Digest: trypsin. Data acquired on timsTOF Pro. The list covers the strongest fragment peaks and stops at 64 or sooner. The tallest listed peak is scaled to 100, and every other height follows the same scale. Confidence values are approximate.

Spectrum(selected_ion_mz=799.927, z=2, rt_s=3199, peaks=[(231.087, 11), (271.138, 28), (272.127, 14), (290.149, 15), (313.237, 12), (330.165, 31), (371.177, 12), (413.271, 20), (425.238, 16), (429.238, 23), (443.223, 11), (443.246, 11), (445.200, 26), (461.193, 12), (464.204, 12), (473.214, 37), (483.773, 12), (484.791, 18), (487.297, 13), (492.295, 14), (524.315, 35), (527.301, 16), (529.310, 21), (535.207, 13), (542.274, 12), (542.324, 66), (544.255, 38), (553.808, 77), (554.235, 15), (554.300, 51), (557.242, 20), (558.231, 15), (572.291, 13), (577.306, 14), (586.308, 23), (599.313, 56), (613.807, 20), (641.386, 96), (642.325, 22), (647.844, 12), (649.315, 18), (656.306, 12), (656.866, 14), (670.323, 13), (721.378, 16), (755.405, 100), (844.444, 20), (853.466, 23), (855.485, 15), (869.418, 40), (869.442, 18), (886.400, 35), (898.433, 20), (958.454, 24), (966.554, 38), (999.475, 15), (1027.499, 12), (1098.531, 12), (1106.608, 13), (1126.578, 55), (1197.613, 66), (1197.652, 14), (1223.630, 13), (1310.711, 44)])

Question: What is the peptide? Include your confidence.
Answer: VIVTEVDPIC(cam)ALQAA
How sure: very high, 98%

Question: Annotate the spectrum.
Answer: 271.14 (y3-H2O), 272.13 (y3-NH3), 330.17 (internal VTE), 371.18 (internal PIC(cam)), 413.27 (b4), 425.24 (internal VDPI), 443.25 (internal IVTE), 473.21 (internal C(cam)ALQ), 524.32 (b5-H2O), 542.32 (b5), 641.39 (b6), 853.47 (b8), 958.45 (y9), 966.55 (b9), 1126.58 (b10), 1197.61 (b11), 1310.71 (b12)

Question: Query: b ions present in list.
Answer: b4, b5, b6, b8, b9, b10, b11 and b12.

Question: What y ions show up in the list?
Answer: y9.

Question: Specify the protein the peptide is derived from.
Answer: Adenosylhomocysteinase (ahcY, Q9ABH0), residues 272 to 286.

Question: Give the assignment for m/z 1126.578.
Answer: m/z 1126.578, ion b10, the first 10 residues (VIVTEVDPIC), charge 1+.